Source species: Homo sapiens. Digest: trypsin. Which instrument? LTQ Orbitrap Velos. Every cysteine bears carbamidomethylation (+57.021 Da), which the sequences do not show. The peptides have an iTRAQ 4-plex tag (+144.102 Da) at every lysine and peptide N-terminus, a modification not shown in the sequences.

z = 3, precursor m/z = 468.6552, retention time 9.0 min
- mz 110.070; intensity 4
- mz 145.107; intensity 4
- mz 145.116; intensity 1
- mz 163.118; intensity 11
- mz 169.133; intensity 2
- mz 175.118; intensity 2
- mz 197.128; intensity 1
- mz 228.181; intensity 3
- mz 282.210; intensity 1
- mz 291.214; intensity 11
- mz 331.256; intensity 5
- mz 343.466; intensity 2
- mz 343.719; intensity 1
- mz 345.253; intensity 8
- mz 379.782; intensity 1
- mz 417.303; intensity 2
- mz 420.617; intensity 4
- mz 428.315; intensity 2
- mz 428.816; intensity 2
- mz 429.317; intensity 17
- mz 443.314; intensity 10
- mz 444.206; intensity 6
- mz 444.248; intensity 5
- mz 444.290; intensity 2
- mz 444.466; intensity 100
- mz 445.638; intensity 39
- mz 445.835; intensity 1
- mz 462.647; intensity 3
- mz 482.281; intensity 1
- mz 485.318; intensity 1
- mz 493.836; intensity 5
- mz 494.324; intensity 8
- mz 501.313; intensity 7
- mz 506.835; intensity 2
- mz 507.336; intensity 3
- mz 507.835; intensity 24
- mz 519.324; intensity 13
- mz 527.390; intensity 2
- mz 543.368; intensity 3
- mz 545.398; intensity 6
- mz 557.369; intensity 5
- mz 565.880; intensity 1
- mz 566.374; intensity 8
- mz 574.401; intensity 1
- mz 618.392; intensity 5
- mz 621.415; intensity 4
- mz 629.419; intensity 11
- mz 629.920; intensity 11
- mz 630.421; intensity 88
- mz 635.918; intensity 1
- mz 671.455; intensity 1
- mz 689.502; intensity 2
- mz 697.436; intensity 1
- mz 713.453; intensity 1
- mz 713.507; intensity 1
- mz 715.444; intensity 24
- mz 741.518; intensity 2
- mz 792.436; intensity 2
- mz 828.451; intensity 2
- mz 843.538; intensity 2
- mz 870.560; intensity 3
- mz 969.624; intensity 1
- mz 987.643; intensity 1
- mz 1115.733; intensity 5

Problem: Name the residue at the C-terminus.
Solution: The residue is lysine (K).

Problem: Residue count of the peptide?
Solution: Peptide length = 7 residues.

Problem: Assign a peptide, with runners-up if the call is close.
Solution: KKPVEVK (high)

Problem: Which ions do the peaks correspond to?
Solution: 291.21 = y(1), 519.32 = y(3), 618.39 = y(4), 715.44 = y(5), 987.64 = y(6), 494.32 = y(6)(2+), 417.30 = b(1), 689.50 = b(2), 345.25 = b(2)(2+), 443.31 = b(4)(2+), 507.84 = b(5)(2+), 557.37 = b(6)(2+), 501.31 = y(3)-H2O, 697.44 = y(5)-H2O, 969.62 = y(6)-H2O, 485.32 = y(6)-H2O(2+), 462.65 = precursor-H2O(3+)

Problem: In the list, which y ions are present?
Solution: y1, y3, y4, y5 and y6.

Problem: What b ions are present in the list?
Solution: b1, b2, b4, b5 and b6.

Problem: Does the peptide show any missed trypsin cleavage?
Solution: 1; cleavage was missed after K1.